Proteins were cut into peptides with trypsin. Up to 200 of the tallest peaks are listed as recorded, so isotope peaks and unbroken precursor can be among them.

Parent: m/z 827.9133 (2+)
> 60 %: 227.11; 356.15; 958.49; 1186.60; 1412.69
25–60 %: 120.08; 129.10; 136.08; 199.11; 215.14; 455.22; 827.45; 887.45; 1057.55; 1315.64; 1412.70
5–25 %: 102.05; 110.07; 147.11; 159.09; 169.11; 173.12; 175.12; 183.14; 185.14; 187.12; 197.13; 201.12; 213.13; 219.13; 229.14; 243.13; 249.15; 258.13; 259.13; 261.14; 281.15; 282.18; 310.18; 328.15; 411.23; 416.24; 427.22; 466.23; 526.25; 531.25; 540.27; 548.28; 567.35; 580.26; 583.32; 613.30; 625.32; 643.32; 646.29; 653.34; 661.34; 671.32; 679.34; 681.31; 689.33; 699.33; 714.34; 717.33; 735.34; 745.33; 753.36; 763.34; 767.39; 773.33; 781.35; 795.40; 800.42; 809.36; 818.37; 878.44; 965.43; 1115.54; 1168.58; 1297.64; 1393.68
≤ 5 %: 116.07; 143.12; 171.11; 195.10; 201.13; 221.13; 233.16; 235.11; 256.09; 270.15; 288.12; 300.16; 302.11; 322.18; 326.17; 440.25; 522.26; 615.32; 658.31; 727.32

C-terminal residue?
K, lysine.

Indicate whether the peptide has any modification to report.
No, none to report.

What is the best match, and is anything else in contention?
ELPEEVASFLETYK (prob. 99%)

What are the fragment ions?
958.49 y8+; 1186.60 y10+; 1057.55 y9+; 1315.64 y11+; 887.45 y7+; 215.14 a2+; 1412.70 y12+; 120.08 F immonium; 136.08 Y immonium; 455.22 int PEEV; 540.27 y4+; 411.23 y3+; 653.34 y5+; 147.11 y1+; 800.42 y6+; 243.13 b2+; 1168.58 y10-H2O+; 102.05 a1+; 310.18 y2+; 526.25 int PEEVA; 1297.64 y11-H2O+; 580.26 b5-H2O+; 522.26 y4-H2O+; 322.18 b3-H2O+; 300.16 int EVA

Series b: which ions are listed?
b2.